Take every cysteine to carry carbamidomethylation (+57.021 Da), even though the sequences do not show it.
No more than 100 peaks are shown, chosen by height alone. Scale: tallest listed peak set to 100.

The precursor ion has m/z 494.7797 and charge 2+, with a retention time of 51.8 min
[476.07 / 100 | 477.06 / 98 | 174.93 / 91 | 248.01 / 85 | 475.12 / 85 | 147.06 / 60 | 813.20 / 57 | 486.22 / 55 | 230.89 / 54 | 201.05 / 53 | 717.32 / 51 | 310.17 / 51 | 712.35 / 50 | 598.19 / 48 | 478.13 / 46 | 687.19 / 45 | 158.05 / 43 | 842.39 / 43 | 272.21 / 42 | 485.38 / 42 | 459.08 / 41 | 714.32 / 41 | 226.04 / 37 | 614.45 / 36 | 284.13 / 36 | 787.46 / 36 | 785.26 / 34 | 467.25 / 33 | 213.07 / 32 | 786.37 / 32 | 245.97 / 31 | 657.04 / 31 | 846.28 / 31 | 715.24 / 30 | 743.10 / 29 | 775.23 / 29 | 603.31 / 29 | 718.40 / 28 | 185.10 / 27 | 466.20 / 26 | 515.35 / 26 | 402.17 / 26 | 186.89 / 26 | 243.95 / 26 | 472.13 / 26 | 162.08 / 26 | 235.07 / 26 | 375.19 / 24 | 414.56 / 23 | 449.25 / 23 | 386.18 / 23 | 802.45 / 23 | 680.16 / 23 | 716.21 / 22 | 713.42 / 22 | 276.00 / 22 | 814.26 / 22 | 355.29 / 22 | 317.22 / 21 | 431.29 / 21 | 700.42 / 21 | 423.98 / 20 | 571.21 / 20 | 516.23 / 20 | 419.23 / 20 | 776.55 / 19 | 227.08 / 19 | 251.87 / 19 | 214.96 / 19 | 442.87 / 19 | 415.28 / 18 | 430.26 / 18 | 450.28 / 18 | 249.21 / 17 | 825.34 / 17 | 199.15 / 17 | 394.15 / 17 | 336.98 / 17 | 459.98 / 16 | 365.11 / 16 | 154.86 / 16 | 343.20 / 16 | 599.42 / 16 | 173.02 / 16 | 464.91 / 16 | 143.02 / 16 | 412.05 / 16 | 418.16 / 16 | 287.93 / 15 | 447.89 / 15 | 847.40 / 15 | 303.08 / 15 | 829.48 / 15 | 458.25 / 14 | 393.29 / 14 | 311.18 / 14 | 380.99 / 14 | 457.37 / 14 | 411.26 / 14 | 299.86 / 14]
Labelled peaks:
ion	m/z
y1 +K	147.06
y2 +V	245.97
y3 +A	317.22
y4 +T	418.16
y5 +G	475.12
y6 +K	603.31
y7 +N	717.32
y8 +E	846.28
b2 +AA	143.02
b3 +E	272.21
b4 +N	386.18
b6 +KG	571.21
b9 +TAV	842.39
b9-NH3	825.34
a3	243.95
y7 isotope	718.40
y8 isotope	847.40
Interpretation: AAENKGTAVK (0.99)
Modified residues: none; Monoisotopic mass: 987.5349 Da; Precursor mass error: +10.0 ppm; Bond coverage: 8 of 9; From protein: Small ribosomal subunit protein uS7 (rpsG, P66607); Taxon: Escherichia coli; Residues the ladder does not order: none

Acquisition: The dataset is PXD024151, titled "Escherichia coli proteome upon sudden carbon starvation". Sample species: Escherichia coli. The study compares the proteome of Escherichia coli in exponential growth in LB with cells that were suddenly shifted to carbon-free M9 salts for 4 hours. Each condition has two biological replicates, analysed label-free. Experimental condition: material: cells. The protein sample was treated with trypsin for digestion. Data were collected with CID fragmentation on LTQ Orbitrap Elite. Fragment masses are of low resolution, good to about 0.5 m/z.